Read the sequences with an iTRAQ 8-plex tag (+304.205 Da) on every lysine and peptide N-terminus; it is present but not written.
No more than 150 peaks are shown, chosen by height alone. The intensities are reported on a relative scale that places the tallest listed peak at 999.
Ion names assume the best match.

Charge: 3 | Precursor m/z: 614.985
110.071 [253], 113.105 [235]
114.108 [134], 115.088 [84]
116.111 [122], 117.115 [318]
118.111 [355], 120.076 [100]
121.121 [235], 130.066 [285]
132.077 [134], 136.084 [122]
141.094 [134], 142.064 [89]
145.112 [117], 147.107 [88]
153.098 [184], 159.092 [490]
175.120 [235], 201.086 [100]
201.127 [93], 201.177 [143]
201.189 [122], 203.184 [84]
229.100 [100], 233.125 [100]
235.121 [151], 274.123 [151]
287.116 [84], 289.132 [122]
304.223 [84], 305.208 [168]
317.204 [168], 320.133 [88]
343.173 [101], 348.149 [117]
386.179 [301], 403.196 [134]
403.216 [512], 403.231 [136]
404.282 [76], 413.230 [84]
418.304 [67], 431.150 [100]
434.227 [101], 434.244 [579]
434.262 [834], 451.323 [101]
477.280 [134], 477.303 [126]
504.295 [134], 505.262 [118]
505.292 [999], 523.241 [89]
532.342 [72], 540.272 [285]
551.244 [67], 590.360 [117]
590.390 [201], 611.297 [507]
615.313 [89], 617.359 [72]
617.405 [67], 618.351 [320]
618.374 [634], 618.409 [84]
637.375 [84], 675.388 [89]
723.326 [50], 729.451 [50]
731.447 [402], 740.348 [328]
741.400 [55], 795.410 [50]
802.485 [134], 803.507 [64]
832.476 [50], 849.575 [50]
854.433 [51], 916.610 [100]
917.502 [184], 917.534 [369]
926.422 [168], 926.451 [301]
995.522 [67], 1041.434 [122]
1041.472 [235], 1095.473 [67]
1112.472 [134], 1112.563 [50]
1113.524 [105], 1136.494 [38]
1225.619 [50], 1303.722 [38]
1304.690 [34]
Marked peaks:
m/z 505.292: b2
m/z 434.262: b1
m/z 618.374: b3
m/z 403.216: y3
m/z 611.297: y5
m/z 159.092: Imm-W
m/z 731.447: b4
m/z 917.534: b6
m/z 118.111: tag reporter
m/z 740.348: y6
m/z 117.115: tag reporter
m/z 386.179: y3-NH3
m/z 540.272: y4
m/z 110.071: Imm-H
m/z 1041.472: y8
m/z 113.105: tag reporter
m/z 121.121: tag reporter
m/z 175.120: y1
m/z 590.390: a3
m/z 305.208: tag ion
m/z 926.422: y7
m/z 235.121: int(HP)
m/z 114.108: tag reporter
m/z 802.485: b5
m/z 1112.472: y9
m/z 477.303: a2
m/z 289.132: y2-NH3
m/z 116.111: tag reporter
m/z 201.086: int(EA)
m/z 229.100: int(PM)
m/z 431.150: int(DWE)
m/z 523.241: y4-NH3
m/z 1095.473: y9-NH3
m/z 1225.619: y10
m/z 723.326: y6-NH3
m/z 1303.722: b9
Potential peptides: {"EAILADWEAHPMR": "99%"}
Mods: only the fixed ones | Monoisotopic mass: 1841.9401 Da | Share of listed intensity explained: 59% | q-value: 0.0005 | Observed mass: 1841.933 Da | Residues the ladder does not order: P11-M12

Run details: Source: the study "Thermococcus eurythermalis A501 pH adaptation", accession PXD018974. The sample originates from Thermococcus eurythermalis. Recorded for this sample: strain: A501; material: cells; medium: Thermococcales rich medium; time: mid-exponential phase; mixed conditions: pH 4, pH 7 (control), pH 9; genome: CP008887-CP008888. The peptides come from proteins digested with trypsin. MS used: TripleTOF 5600.